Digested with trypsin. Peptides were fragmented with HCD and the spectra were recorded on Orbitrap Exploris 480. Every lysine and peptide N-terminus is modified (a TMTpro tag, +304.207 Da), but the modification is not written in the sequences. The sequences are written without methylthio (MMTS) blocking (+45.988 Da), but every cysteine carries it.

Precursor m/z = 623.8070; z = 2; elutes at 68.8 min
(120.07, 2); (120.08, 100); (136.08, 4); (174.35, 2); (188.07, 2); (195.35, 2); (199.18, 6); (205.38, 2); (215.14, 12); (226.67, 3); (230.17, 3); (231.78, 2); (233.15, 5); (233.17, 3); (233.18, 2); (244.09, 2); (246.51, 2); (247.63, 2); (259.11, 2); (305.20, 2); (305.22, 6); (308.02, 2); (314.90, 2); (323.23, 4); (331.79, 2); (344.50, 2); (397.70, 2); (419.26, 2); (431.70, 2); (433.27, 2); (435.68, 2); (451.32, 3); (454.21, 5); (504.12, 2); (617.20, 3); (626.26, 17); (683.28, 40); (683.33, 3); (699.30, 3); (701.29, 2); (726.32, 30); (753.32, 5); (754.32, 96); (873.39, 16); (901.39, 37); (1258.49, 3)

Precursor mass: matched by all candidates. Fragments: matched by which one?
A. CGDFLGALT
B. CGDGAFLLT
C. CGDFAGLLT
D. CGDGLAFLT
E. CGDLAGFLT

CGDGAFLLT, candidate B. Matched b and y ion counts: 4 for A, 7 for B, 5 for C, 5 for D and 4 for E.

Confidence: 99%
Marked peaks: 120.07 [y1+], 120.08 [Imm-F], 215.14 [y2-H2O+], 233.15 [y2+], 244.09 [internal-DGA], 305.22 [tag ion], 454.21 [b1+], 626.26 [b3+], 683.28 [b4+], 726.32 [a5+], 754.32 [b5+], 873.39 [a6+], 901.39 [b6+]